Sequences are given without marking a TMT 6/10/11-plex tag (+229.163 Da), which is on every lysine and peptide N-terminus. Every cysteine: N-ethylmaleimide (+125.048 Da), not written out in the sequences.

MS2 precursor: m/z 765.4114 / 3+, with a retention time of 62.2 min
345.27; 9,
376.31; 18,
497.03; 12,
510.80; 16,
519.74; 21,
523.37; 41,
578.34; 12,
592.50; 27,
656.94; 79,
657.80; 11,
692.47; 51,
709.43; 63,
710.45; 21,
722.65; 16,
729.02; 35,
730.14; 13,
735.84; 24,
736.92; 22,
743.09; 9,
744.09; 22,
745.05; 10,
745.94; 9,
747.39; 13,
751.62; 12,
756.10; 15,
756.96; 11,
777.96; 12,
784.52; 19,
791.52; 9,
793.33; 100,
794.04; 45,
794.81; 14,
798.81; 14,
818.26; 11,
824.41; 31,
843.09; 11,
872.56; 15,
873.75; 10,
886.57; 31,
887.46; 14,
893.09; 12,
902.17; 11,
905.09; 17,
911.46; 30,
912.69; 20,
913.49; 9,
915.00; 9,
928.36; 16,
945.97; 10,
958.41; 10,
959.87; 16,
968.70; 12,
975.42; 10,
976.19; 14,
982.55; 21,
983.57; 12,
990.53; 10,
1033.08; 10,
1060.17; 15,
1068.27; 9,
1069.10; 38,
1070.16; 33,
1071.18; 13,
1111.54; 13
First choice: DKGNFYEASDWFK [very high, 99%]
PTMs: only the fixed ones
Chemical formula: C99[13C]12H159N20[15N]3O29
Calculated mass: 2293.1988 Da
Precursor error: +5.9 ppm
Cleavages seen: 9 of 12
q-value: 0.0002
Protein: RNA polymerase-associated protein CTR9 homolog (Ctr9, Q62018)
Protein positions: 543-555
Annotated peaks:
345.27	b1
376.31	y1
510.80	b5 2+
523.37	y2
592.50	b6 2+
656.94	b7 2+
692.47	b8 2+
709.43	y3
710.45	y3 isotope
735.84	b9 2+
784.52	b10-H2O 2+
793.33	b10 2+
824.41	y4
886.57	b11 2+
911.46	y5
982.55	y6
983.57	y6 isotope
1111.54	y7

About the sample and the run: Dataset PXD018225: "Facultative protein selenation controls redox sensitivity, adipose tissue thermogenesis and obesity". Species sampled: Mus musculus. Enzyme: trypsin. Instrument used: LTQ Orbitrap Velos. Fragmentation used: CID. Fragment masses are of low resolution, good to about 0.5 m/z.